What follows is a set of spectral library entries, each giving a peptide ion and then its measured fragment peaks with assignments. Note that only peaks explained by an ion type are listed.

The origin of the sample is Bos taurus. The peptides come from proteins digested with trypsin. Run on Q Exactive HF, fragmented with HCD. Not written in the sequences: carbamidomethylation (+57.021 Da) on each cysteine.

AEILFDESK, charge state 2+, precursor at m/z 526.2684
#1 147.113=40 [y1]
#2 173.092=73 [a2]
#3 201.087=100 [b2]
#4 234.143=17 [y2]
#5 314.169=26 [b3]
#6 363.189=20 [y3]
#7 369.687=10 [y6²⁺]
#8 478.214=31 [y4]
#9 574.329=16 [b5]
#10 625.283=93 [y5]
#11 738.367=91 [y6]
#12 851.448=64 [y7]
Chance of being right: 99%

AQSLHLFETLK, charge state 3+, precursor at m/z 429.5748
#1 147.113=47 [y1]
#2 183.076=44 [b2-NH3]
#3 200.103=20 [b2]
#4 260.198=16 [y2]
#5 338.183=43 [internal SLH]
#6 361.247=27 [y3]
#7 444.252=100 [y7²⁺]
#8 544.311=43 [y9²⁺]
#9 599.830=89 [y10-NH3²⁺]
#10 637.355=48 [y5]
#11 750.437=70 [y6]
#12 887.499=30 [y7]
Chance of being right: 99%